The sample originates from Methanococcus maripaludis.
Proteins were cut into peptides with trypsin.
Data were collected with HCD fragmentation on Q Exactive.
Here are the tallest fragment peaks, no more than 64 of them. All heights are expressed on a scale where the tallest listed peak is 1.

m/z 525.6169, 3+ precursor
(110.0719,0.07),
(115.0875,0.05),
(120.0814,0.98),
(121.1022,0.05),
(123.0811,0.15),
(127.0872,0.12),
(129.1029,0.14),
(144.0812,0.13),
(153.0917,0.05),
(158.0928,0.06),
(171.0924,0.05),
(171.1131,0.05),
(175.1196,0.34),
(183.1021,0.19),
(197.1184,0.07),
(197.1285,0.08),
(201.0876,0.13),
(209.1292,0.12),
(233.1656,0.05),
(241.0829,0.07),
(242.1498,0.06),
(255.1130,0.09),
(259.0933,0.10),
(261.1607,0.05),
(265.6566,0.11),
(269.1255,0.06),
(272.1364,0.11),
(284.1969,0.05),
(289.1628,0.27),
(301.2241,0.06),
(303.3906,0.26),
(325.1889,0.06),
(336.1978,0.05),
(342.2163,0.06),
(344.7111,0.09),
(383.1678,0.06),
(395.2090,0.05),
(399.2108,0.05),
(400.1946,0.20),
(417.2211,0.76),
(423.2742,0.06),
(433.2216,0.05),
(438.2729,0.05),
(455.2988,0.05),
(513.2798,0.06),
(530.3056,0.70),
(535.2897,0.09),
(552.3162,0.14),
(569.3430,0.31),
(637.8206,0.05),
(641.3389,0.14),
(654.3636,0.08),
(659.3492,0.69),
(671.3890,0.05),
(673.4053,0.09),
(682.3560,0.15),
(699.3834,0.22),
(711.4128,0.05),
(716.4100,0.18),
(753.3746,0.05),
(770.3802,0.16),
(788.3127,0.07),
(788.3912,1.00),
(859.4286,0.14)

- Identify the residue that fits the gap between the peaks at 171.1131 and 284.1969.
  The difference is 113.0838, which corresponds to leucine or isoleucine (L/I), residue mass 113.0841.

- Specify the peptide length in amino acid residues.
  Residue count: 13.

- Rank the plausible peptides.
  IGLK[Carbamyl]NFAEEIQNR
Confidence: fairly high
Other candidates: -

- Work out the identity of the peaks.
  y1 175.1196; y2 289.1628; y3 417.2211; y4 530.3056; y4++ 265.6566; y5 659.3492; y6 788.3912; y7 859.4286; b2 171.1131; b3 284.1969; b4 455.2988; b5 569.3430; b6 716.4100; y1-NH3 158.0928; y2-NH3 272.1364; y3-H2O 399.2108; y3-NH3 400.1946; y4-NH3 513.2798; y5-H2O 641.3389; y6-H2O 770.3802; b4-NH3 438.2729; b5-NH3 552.3162; b6-NH3 699.3834; int(AE) 201.0876; int(EE-H2O) 241.0829; int(IQ) 242.1498; int(EE) 259.0933; int(GLK[Carbamyl]) 342.2163; int(K[Carbamyl]NF) 433.2216; imm(F) 120.0814

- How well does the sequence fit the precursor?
  The calculated m/z equals 525.6144; accordingly, the error equals +4.8 ppm.